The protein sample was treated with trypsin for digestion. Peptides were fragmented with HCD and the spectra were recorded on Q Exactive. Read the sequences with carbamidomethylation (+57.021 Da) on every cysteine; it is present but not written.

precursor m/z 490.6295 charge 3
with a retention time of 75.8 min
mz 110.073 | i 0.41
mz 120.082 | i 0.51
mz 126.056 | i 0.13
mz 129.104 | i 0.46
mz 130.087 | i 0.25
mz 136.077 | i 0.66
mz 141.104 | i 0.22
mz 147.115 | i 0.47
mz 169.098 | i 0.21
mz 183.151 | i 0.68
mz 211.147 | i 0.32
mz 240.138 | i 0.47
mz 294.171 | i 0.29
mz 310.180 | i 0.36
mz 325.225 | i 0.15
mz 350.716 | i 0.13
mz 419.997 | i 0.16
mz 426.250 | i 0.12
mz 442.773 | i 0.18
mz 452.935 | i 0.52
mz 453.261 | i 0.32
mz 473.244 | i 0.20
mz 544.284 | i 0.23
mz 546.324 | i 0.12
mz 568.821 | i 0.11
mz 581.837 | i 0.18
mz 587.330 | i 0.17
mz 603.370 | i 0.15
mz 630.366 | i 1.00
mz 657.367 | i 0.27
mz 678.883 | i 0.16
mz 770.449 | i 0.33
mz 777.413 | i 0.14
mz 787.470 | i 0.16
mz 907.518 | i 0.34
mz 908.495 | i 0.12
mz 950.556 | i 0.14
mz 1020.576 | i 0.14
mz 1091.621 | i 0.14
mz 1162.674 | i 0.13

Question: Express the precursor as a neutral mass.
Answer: Multiplying (m/z − 1.00728) by 3 gives a neutral mass of 1468.867 Da.

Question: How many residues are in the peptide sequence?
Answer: The peptide is 13 residues long.

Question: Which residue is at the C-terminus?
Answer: Residue: lysine (K).

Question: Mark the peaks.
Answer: y1 (147.115), y2 (310.180), y3 (473.244), y4 (544.284), y5 (657.367), y6 (770.449), y7 (907.518), y8 (1020.576), y9 (1091.621), y9 2+ (546.324), y10 (1162.674), y10 2+ (581.837), y11 2+ (630.366), y12 2+ (678.883), y12 3+ (452.935), b2 (211.147), b7 2+ (350.716), y1-H2O (129.104), y1-NH3 (130.087), a2 (183.151), int(PA-CO) (141.104), int(PA) (169.098), int(PAA) (240.138), int(PAALHL) (603.370), Imm-H (110.073), Imm-Y (136.077)

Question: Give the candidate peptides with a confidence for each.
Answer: LPPAALHLIAYYK
Est. probability: 0.99